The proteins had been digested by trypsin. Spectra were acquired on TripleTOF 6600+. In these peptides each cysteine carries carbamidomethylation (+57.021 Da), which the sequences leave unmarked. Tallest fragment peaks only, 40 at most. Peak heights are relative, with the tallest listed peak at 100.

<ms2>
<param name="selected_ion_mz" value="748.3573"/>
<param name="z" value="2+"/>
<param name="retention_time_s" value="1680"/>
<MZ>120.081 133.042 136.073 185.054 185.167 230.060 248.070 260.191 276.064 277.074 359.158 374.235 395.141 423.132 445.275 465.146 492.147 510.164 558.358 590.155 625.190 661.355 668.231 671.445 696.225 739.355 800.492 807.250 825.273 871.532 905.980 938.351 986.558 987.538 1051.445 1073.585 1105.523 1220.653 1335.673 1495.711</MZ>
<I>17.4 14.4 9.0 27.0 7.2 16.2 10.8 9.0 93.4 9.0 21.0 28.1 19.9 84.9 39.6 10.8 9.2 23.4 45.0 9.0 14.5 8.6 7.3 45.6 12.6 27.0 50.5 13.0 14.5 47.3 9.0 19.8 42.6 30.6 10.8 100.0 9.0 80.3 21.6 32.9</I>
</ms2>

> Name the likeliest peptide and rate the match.
CDFSDAEIIANLK (very strong, 99%)

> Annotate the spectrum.
y3 (374.24); y4 (445.28); y5 (558.36); y6 (671.45); y7 (800.49); y8 (871.53); y9 (986.56); y10 (1073.59); y11 (1220.65); y12 (1335.67); b2 (276.06); b3 (423.13); b4 (510.16); b5 (625.19); b6 (696.23); b7 (825.27); b8 (938.35); b9 (1051.45); b4-H2O (492.15); b7-H2O (807.25); a1 (133.04); a2 (248.07); a3 (395.14); a6 (668.23); precursor-H2O(2+) (739.36); precursor (1495.71); imm(F) (120.08)

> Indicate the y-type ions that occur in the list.
y3, y4, y5, y6, y7, y8, y9, y10, y11 and y12.

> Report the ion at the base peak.
That's y10 at m/z 1073.585, in other words the last 10 residues (SDAEIIANLK), charge 1+.